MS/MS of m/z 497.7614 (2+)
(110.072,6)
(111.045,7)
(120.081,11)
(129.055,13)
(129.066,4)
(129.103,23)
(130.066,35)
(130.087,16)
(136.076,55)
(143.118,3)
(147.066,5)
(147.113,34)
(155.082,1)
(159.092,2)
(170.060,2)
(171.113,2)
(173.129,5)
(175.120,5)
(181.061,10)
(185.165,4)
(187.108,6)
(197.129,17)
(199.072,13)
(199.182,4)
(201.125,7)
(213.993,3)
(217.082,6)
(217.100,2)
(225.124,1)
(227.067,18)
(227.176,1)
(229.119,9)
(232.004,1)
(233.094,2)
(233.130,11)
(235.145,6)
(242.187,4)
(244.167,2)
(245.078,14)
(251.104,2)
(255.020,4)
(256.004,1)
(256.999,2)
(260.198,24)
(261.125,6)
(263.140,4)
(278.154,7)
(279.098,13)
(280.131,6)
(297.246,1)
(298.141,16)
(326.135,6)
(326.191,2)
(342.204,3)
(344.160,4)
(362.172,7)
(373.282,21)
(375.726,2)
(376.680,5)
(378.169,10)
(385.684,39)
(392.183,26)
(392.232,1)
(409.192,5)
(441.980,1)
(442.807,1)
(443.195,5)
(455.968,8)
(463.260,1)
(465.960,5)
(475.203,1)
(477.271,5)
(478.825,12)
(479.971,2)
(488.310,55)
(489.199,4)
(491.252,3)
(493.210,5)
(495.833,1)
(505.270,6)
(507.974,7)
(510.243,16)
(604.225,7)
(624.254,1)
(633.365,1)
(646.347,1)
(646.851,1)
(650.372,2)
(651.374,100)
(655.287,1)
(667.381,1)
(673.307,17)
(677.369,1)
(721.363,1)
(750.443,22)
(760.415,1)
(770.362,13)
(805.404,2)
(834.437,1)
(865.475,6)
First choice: Q(+0.98)DVYDLLK (prob. 0.99)
PTMs: deamidation on Q1 | Molecular formula: C45H71N9O16 | Intensity explained: 57% | Backbone bonds with an ion: 7 of 7 | Neutral mass: 993.508 Da | Order taken from the database: none
What each peak is:
147.113 y1
260.198 y2
373.282 y3
488.310 y4
651.374 y5
326.191 y5^2
750.443 y6
375.726 y6^2
865.475 y7
245.078 b2
129.103 y1-H2O
130.087 y1-NH3
242.187 y2-H2O
633.365 y5-H2O
227.067 b2-H2O
326.135 b3-H2O
489.199 b4-H2O
604.225 b5-H2O
217.082 a2
199.182 internal-LL-CO
201.125 internal-DL-CO
227.176 internal-LL
229.119 internal-DL
235.145 internal-VY-CO
251.104 internal-YD-CO
263.140 internal-VY
279.098 internal-YD
342.204 internal-DLL
378.169 internal-DVY
392.183 internal-YDL
491.252 internal-VYDL
505.270 internal-YDLL
136.076 immonium Y

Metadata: The sample was obtained from Homo sapiens. The proteins underwent trypsin digestion. Fragmentation was carried out by HCD.